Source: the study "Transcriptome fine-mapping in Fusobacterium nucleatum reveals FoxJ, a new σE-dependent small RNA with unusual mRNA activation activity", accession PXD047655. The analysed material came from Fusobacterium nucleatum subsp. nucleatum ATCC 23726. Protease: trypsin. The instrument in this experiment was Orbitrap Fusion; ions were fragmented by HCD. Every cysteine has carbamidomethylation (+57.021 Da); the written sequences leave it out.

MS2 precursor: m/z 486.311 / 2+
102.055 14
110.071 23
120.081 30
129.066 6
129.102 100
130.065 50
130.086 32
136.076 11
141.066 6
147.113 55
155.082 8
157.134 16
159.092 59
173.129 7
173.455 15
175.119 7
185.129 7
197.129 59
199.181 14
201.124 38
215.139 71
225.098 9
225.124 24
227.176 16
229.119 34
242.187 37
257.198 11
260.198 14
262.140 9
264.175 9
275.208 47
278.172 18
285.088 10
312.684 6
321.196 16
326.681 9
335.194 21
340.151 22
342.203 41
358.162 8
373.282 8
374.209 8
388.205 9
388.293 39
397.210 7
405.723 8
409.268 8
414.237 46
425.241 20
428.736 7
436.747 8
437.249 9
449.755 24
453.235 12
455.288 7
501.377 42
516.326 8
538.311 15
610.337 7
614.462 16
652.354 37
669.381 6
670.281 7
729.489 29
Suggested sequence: ELDIILKK
Match confidence: strong
Alternatives: EIDLIIKK (very weak)
The sequence fits with Ile and with Leu.
Elemental formula: C45H82N10O13
Calculated monoisotopic mass: 970.6063 Da
Cleavages seen: 6 of 7
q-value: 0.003
Protein: ABC transporter, substrate-binding protein, family 5 (HMPREF0397_0075, D5RA40)
Species: Fusobacterium nucleatum
Fragment matches, taking the likeliest candidate: a1+ (102.055), y1-H2O+ (129.102), y1-NH3+ (130.086), y1+ (147.113), a2+ (215.139), b2-H2O+ (225.124), y2-H2O+ (257.198), y2+ (275.208), b3-H2O+ (340.151), internal LDI (342.203), b3+ (358.162), y3+ (388.293), b4-H2O+ (453.235), internal LDII (455.288), y4+ (501.377), y5+ (614.462), y6+ (729.489)